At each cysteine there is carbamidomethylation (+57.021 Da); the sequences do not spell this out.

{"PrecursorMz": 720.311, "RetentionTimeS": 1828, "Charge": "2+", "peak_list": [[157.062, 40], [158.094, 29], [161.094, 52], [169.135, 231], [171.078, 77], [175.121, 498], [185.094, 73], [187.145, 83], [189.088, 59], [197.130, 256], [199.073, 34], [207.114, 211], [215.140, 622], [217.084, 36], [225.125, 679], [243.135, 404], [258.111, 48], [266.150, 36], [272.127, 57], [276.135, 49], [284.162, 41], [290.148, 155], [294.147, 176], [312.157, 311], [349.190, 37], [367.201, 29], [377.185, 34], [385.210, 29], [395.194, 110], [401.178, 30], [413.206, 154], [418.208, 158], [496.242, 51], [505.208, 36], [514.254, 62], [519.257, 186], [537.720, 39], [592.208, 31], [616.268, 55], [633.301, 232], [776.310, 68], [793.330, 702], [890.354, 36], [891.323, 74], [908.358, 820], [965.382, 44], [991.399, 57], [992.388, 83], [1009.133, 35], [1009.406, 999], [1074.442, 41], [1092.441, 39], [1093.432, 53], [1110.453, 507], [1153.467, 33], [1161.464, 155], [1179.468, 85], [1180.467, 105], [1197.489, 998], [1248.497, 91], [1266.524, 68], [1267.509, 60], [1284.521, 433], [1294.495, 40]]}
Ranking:
  [+42.0106]-LSSTTDCNTQDR: 80%
Matched peaks: {"y1-NH3": 158.094, "ST-CO internal": 161.094, "ST-H2O internal": 171.078, "y1": 175.121, "ST internal": 189.088, "TD-H2O internal": 199.073, "a2": 215.140, "TD internal": 217.084, "b2-H2O": 225.125, "b2": 243.135, "y2": 290.148, "b3-H2O": 312.157, "y3-NH3": 401.178, "b4-H2O": 413.206, "y3": 418.208, "y8²⁺": 505.208, "b5-H2O": 514.254, "y4": 519.257, "y5-NH3": 616.268, "y5": 633.301, "y6-NH3": 776.310, "y6": 793.330, "y7-H2O": 890.354, "y7": 908.358, "y8-H2O": 991.399, "y8-NH3": 992.388, "y8": 1009.406, "y9-H2O": 1092.441, "y9-NH3": 1093.432, "y9": 1110.453, "y10-H2O": 1179.468, "y10-NH3": 1180.467, "y10": 1197.489, "y11": 1284.521}

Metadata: Origin (species): Bombyx mori. Sample details: material: whole animal; time: egg, freshly laid (white); stage: egg. Protease for the digest: trypsin. Precursors were fragmented using HCD; instrument: Orbitrap Exploris 480.